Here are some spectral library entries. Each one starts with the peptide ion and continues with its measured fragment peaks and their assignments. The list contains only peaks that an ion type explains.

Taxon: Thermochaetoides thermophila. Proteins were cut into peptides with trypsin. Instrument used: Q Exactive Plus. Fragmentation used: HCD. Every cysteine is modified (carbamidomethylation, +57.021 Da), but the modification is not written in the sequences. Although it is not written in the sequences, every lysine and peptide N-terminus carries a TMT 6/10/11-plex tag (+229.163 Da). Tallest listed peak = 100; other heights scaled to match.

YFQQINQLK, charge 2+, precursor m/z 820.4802
120.08 11 Imm-F
230.17 100 intact tag
365.24 20 a1
376.27 81 y1
393.23 47 b1
489.36 33 y2
512.31 13 a2
540.30 30 b2
617.42 15 y3
668.36 36 b3
731.46 48 y4
768.43 13 a4
796.42 47 b4
811.97 56 p-17(2+)
844.54 28 y5
909.50 31 b5
972.60 28 y6
1023.54 22 b6
1083.64 9 y7-17
1100.66 19 y7
1151.60 33 b7
1247.73 30 y8
1264.69 18 b8
Assignment confidence: 99%

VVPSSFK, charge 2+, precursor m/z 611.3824
230.17 40 intact tag
301.24 16 a1
329.24 51 b1
376.27 14 y1
400.31 9 a2
428.31 55 b2
523.34 6 y2
697.41 8 y4
794.46 100 y5
893.53 31 y6
Assignment confidence: 98%

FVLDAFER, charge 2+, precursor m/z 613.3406
120.08 30 Imm-F
175.12 57 y1
230.17 43 intact tag
287.13 7 y2-17
349.24 9 a1
377.24 26 b1
476.31 22 b2
522.27 100 y4
589.39 12 b3
637.29 7 y5
704.42 98 b4
747.46 15 a5
750.38 13 y6
775.45 66 b5
849.44 26 y7
922.52 21 b6
1051.56 21 b7
Assignment confidence: 99%